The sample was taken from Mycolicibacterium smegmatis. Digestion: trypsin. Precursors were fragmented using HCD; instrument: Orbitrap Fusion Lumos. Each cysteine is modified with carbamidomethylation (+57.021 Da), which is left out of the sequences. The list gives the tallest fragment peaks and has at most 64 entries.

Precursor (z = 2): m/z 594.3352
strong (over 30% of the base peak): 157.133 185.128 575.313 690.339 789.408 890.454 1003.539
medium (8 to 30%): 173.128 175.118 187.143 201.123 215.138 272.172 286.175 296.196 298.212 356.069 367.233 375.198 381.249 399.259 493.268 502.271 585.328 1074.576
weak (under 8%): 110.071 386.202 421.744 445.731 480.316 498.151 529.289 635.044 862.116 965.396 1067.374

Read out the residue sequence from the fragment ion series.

A precursor at m/z 594.3352 with charge 2+ means a neutral mass of 1186.656 Da.

From a start of water plus a proton (19.018), the y ions read from the C-terminal end:
y1 175.118: +156.100 = R
y3 375.198: +200.080 = maybe A + E; order not shown
y5 575.313: +200.115 = maybe L/I + S, or T + V; order not shown
y6 690.339: +115.026 = D
y7 789.408: +99.069 = V
y8 890.454: +101.046 = T
y9 1003.539: +113.085 = L/I
y10 1074.576: +71.037 = A
Between the last y ion and the whole peptide (MH+): 113.09 = L/I

Starting from a proton (1.007), the b series reads from the N-terminus:
b2 185.128: +184.121 = maybe A + L/I; order not shown
b3 298.212: +113.084 = L/I
b4 399.259: +101.047 = T

That gives LALTVD[gap 200.115][gap 200.080]R; these steps do not settle the rest. Leu and Ile weigh the same, so both are written L.

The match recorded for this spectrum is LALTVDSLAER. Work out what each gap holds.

200.115: SL, 200.116 by calculation
200.080: AE, 200.080 by calculation
The whole peptide comes to 1186.656 Da, against 1186.656 measured.

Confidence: high
Annotated peaks: y1 at 175.118; y3 at 375.198; y5 at 575.313; y6 at 690.339; y7 at 789.408; y8 at 890.454; y8^2 at 445.731; y9 at 1003.539; y9^2 at 502.271; y10 at 1074.576; b2 at 185.128; b3 at 298.212; b4 at 399.259; y7-H2O^2 at 386.202; y9-H2O^2 at 493.268; b4-H2O at 381.249; b5-H2O at 480.316; a2 at 157.133; p-H2O^2 at 585.328; internal TV-CO at 173.128; internal LT-CO at 187.143; internal TV at 201.123; internal LT at 215.138; internal ALT at 286.175